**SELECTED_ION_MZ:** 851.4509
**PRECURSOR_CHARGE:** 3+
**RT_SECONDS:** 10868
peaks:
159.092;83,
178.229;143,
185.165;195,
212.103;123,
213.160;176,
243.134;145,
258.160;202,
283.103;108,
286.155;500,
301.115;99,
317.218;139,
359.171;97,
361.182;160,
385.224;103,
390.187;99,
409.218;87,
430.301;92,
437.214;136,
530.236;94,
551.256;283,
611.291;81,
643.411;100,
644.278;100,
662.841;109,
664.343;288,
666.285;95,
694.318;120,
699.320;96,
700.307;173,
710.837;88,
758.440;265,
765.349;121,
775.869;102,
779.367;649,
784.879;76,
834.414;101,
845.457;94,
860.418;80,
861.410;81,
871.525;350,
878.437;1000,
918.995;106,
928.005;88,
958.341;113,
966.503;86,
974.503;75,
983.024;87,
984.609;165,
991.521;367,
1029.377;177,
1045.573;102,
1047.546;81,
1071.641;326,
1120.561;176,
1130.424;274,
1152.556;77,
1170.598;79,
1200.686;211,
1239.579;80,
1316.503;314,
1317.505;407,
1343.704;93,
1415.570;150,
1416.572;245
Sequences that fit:
1. LVLEHSKDDDSLESLLDNVIGLK	very high
Molecular formula: C111H186N28O40; Precursor mass error: -2.8 ppm; Neutral mass: 2551.331 Da; Order taken from the database: L1-V2, L3-D10, N18-V19, G21-K23
Marked peaks: 871.525 = y8, 1071.641 = y10, 758.440 = y7, 1200.686 = y11, 185.165 = a2, 213.160 = b2, 984.609 = y9, 317.218 = y3, 775.869 = b14-H2O 2+, 643.411 = y6, 845.457 = parent-H2O 3+, 430.301 = y4, 611.291 = b11-H2O 2+, 1239.579 = b11, 1170.598 = y21 2+, 1152.556 = b10, 784.879 = b14 2+
Looks chimeric with: VWVWTAC(+45.99)DFADGER [z=2] - 286.155 = b2, 361.182 = y3, 385.224 = b3, 694.318 = y6, 958.341 = y8, 1029.377 = y9, 1130.424 = y10, 1316.503 = y11, 1415.570 = y12

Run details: The sample derives from Mus musculus. Recorded for this sample: strain: TSGFP trophoblast stem cell line; material: trophoblast stem cells; genotype: Tbl1x-3xFlag overexpression; treatment: PD0325901; dose: 3 µM; extract: anti-FLAG co-immunoprecipitation of nuclear extract, on-bead digest; method: Orbitrap Fusion Lumos. The digesting enzyme was trypsin. Fragmented using HCD.